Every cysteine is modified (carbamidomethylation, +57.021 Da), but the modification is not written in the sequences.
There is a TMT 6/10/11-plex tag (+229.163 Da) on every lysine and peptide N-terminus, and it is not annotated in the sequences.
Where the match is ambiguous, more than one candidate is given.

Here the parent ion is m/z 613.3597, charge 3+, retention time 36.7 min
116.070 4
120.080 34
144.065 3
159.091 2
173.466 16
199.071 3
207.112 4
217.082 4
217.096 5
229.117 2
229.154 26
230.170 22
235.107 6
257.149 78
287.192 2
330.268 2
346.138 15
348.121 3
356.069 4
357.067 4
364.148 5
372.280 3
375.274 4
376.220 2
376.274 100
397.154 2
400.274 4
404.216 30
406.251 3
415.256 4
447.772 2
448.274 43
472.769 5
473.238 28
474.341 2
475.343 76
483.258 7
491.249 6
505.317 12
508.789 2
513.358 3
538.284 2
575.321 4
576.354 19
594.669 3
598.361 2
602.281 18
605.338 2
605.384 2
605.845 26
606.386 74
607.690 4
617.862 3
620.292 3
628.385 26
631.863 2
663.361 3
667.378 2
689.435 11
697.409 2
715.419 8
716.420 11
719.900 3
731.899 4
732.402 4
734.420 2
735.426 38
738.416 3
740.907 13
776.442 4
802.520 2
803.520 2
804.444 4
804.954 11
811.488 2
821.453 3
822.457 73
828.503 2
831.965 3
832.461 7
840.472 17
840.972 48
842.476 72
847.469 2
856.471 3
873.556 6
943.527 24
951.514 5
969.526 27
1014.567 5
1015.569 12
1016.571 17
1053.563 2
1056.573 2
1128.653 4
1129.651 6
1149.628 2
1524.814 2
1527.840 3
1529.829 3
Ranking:
1) GLLDSIDALLAEK, carrying a sodium ion in place of a proton (+21.982 Da) at an undetermined site (90%)
Protein: AB hydrolase-1 domain-containing protein (CTHT_0066880, G0SGM6) | Location: 128-140 | Organism: Chaetomium thermophilum | Precursor neutral mass: 1837.057 Da
Labelled peaks:
- 376.274: y1
- 628.385: b4
- 605.845: y9++
- 230.170: intact tag
- 576.354: y3
- 505.317: y2
- 689.435: y4
- 715.419: b5
- 873.556: y6
- 400.274: b2
- 776.442: y12++
- 513.358: b3
- 719.900: y11++
- 663.361: y10++
- 372.280: a2
- 697.409: b5-H2O
- 1149.628: b9
- 828.503: b6
- 802.520: y5
- 287.192: b1

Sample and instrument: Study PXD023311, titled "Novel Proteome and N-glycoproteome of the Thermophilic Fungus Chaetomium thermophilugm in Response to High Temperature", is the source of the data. Taxon: Thermochaetoides thermophila. Proteolysis was carried out with trypsin. Mass spectrometer: Q Exactive Plus. Fragmentation method: HCD.